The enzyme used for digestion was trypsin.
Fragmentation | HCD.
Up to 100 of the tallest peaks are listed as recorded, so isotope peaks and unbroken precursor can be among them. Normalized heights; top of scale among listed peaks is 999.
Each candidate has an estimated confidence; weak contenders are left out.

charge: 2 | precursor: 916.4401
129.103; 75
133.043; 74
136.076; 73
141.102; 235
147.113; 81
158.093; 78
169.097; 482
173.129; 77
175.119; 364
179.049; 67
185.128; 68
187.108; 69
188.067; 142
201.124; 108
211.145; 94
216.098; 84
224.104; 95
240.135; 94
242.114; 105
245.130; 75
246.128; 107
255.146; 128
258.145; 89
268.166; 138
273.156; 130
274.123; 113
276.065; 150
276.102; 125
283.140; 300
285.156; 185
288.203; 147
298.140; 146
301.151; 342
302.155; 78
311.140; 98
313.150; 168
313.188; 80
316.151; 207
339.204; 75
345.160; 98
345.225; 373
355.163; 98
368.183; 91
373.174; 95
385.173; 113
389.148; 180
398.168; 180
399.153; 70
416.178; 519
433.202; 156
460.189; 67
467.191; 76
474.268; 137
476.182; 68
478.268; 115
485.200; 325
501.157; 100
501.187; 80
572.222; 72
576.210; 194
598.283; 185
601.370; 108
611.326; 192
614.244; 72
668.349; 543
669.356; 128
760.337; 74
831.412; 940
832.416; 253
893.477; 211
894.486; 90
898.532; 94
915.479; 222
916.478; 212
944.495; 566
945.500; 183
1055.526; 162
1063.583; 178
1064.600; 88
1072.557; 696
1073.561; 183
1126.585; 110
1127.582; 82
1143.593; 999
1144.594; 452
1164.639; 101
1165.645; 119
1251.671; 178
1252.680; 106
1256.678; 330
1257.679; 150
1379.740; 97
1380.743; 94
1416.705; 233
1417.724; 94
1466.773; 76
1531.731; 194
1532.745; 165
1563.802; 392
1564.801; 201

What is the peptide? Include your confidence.
[+43.0058]-GSLDC[+57.0215]LAQIYGHEGLR
Certainty: 99%

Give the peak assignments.
1143.593 = y10 | 831.412 = y7 | 1072.557 = y9 | 944.495 = y8 | 668.349 = y6 | 416.178 = b4 | 1144.594 = y10 iso1 | 345.225 = y3 | 175.119 = y1 | 301.151 = b3 | 1256.678 = y11 | 283.140 = b3-H2O | 832.416 = y7 iso1 | 1416.705 = y12 | 316.151 = internal-SLD | 576.210 = b5 | 1531.731 = y13 | 611.326 = y5 | 1073.561 = y9 iso1 | 945.500 = y8 iso1 | 389.148 = internal-LDC[+57.0215] | 398.168 = b4-H2O | 1532.745 = y13 iso1 | 1055.526 = y9-NH3 | 1257.679 = y11 iso1 | 276.065 = internal-DC[+57.0215] | 288.203 = y2 | 298.140 = internal-SLD-H2O | 188.067 = b2 | 474.268 = y4 | 273.156 = a3 | 669.356 = y6 iso1 | 274.123 = internal-C[+57.0215]L | 201.124 = internal-SL | 246.128 = internal-C[+57.0215]L-CO | 345.160 = internal-C[+57.0215]LA | 313.188 = internal-LAQ | 302.155 = b3 iso1 | 158.093 = y1-NH3 | 173.129 = internal-SL-CO | 133.043 = C(cam) immonium | 760.337 = b7 | 136.076 = Y immonium | 476.182 = internal-SLDC[+57.0215] | 185.128 = internal-LA | 460.189 = internal-DC[+57.0215]LA